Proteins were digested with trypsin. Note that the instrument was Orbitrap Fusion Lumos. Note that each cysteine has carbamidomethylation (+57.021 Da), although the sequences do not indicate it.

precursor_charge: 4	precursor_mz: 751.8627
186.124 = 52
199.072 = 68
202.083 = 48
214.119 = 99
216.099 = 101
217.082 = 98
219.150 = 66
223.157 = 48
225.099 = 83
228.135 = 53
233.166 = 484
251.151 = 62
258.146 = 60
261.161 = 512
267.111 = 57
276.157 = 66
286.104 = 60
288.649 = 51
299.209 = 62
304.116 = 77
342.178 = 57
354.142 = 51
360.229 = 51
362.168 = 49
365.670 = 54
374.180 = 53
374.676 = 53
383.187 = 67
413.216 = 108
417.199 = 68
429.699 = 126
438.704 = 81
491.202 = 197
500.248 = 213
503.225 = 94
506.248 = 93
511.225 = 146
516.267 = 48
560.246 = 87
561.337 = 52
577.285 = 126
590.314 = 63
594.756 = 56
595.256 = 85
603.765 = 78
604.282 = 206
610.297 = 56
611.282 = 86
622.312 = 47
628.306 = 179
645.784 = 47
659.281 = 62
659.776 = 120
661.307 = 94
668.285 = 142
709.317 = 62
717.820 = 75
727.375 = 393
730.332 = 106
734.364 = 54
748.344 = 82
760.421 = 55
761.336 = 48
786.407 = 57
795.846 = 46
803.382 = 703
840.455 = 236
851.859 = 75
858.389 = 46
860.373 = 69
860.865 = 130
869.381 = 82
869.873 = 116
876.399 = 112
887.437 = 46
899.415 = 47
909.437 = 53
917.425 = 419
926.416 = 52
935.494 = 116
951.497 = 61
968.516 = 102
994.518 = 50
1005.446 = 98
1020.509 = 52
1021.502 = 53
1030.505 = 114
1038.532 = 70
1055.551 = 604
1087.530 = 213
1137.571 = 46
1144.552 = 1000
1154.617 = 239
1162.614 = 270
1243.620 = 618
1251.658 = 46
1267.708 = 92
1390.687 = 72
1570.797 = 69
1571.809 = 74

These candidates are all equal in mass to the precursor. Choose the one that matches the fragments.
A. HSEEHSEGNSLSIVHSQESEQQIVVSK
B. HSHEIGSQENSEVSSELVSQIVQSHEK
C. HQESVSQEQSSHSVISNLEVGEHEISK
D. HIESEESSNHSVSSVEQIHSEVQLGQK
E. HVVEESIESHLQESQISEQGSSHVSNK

Candidate B.

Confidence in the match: very strong, 99%
Peak identities: 1055.551: y9, 727.375: y6, 1154.617: y10, 840.455: y7, 500.248: y4, 604.282: b5, 491.202: b4, 628.306: y5, 668.285: b12++, 860.865: b16-NH3++, 429.699: b8-H2O++, 659.776: b12-NH3++, 876.399: b8, 413.216: y3, 730.332: b7-H2O, 968.516: y8, 216.099: internal-SQ, 217.082: internal-SE, 1005.446: b9, 661.307: b6, 503.225: b9++, 1267.708: y11, 560.246: b10++, 611.282: y5-NH3, 595.256: b11-NH3++, 225.099: b2, 748.344: b7, 869.381: b16++, 438.704: b8++, 603.765: b11++, 304.116: internal-SSE, 717.820: b13++, 1571.809: y14 13C, 1390.687: y25++, 1038.532: y9-NH3, 860.373: b16-H2O++, 1570.797: y14, 417.199: internal-SSEL, 199.072: internal-SE-H2O, 276.157: y2, 659.281: b12-H2O++, 951.497: y8-NH3, 258.146: y2-H2O, 286.104: internal-SSE-H2O, 267.111: internal-HE, 610.297: y5-H2O, 594.756: b11-H2O++, 365.670: b7-H2O++, 374.676: b7++, 228.135: internal-VQ, 354.142: internal-SHE, 761.336: b14++, 202.083: internal-NS, 795.846: b15-H2O++, 858.389: b8-H2O